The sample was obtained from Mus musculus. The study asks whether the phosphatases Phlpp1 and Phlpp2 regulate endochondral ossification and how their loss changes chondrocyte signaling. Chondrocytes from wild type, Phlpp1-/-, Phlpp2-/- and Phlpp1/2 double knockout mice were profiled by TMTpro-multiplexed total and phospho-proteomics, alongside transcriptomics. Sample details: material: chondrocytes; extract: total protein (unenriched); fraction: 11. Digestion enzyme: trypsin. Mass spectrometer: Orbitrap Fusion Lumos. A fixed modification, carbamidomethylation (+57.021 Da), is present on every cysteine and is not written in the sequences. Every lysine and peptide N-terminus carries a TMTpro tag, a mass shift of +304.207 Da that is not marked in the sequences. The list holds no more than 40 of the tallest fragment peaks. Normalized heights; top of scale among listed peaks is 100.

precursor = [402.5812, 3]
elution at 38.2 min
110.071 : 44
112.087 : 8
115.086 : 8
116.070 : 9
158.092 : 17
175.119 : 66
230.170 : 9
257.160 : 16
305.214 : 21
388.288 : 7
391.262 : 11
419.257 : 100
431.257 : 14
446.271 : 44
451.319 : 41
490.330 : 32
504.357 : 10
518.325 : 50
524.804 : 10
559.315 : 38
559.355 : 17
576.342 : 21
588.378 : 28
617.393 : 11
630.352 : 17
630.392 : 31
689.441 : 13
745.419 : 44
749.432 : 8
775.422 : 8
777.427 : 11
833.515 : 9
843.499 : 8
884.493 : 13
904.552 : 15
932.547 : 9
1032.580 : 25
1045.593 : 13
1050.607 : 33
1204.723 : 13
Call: RDAITAVR [99%]
Mods: only the fixed ones
Chemical formula: C45[13C]7H93N15[15N]2O15
Calculated mass: 1204.7213 Da
Error: +0.4 ppm
Matched intensity: 43%
Cleavages seen: 7 of 7
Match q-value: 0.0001
Peak assignments:
112.087	immonium R-NH3
158.092	y1-NH3
175.119	y1
257.160	y2-NH3
305.214	whole tag
431.257	b5^2+
446.271	y4
559.315	b2-NH3
559.355	y5
576.342	b2
630.352	b3-NH3
630.392	y6
745.419	y7
843.499	b5-H2O
904.552	a6
932.547	b6